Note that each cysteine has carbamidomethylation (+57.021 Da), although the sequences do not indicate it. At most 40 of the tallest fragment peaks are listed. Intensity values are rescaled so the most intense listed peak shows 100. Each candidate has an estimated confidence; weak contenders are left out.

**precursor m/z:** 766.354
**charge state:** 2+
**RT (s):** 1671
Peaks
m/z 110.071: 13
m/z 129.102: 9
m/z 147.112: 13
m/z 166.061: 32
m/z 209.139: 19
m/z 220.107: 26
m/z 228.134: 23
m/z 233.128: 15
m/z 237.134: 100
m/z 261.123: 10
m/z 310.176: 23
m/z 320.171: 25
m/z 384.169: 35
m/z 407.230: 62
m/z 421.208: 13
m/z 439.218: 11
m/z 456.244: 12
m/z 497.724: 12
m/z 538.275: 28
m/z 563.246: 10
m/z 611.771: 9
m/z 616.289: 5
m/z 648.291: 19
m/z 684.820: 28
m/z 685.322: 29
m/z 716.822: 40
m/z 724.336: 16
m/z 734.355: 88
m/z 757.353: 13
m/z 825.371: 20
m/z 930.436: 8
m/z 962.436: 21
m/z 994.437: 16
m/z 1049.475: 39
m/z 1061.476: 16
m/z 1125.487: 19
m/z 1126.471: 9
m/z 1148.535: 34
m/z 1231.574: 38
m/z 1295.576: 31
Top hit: VHM[+15.9949]VSHTGEMPYK 0.99
Mods: oxidation on M3
Theoretical neutral mass: 1530.6959 Da
Share of listed intensity explained: 86%
Precursor neutral mass: 1530.693 Da
Stretches of unproven order: G8-E9
Assignments:
- imm(H), 110.071
- y1-H2O, 129.102
- y1, 147.112
- a2, 209.139
- internal PY-CO, 233.128
- b2, 237.134
- internal PY, 261.123
- y2, 310.176
- b3-CH4SO, 320.171
- b3, 384.169
- y3, 407.230
- b9^2, 497.724
- y4, 538.275
- b10^2, 563.246
- b11^2, 611.771
- y11-CH4SO^2, 616.289
- y11^2, 648.291
- y12-CH4SO^2, 684.820
- y12-CH4SO^2 M+1, 685.322
- y12^2, 716.822
- y6, 724.336
- precursor-CH4SO^2, 734.355
- precursor-H2O^2, 757.353
- y7, 825.371
- y8, 962.436
- b9, 994.437
- y9, 1049.475
- b10-CH4SO, 1061.476
- b10, 1125.487
- y10, 1148.535
- y11-CH4SO, 1231.574
- y11, 1295.576

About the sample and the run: Taxon: Homo sapiens. Protein cleavage by trypsin. Fragmentation = HCD.